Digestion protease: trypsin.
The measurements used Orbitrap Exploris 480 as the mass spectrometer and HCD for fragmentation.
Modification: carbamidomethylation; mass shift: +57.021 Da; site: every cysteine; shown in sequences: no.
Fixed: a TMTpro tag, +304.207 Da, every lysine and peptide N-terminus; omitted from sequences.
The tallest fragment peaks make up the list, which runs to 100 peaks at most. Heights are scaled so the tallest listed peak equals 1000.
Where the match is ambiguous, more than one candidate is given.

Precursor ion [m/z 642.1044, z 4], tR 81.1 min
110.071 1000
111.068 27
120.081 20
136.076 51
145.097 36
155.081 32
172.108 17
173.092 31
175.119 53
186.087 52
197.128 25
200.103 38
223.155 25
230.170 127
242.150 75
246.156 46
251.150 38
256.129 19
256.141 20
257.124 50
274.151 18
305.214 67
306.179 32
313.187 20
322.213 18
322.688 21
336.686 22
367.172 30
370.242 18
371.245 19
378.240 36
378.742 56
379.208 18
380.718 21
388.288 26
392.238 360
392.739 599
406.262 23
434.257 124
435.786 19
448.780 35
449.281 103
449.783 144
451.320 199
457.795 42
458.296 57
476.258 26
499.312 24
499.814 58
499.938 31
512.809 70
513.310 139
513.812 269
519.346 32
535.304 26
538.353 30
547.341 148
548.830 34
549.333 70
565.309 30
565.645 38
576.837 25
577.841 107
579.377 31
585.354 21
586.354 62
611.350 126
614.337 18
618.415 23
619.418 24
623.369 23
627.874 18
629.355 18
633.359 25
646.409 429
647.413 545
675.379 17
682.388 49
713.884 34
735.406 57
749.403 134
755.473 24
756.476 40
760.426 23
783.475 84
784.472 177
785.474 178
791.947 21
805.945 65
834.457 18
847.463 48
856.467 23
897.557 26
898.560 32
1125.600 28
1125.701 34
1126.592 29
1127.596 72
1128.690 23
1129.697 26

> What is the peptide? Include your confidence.
ETHSVDRLPSALTATACK (0.99)

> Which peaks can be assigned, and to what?
110.071,H immonium
451.320,y1
749.403,b11^2+
611.350,y2
434.257,b1
305.214,whole tag
805.945,b12^2+
682.388,y3
847.463,b13-H2O^2+
713.884,b10^2+
306.179,y2^2+
499.938,b11^3+
535.304,b2
476.258,b10^3+
406.262,a1
856.467,b13^2+
336.686,b3^2+
256.129,internal PSA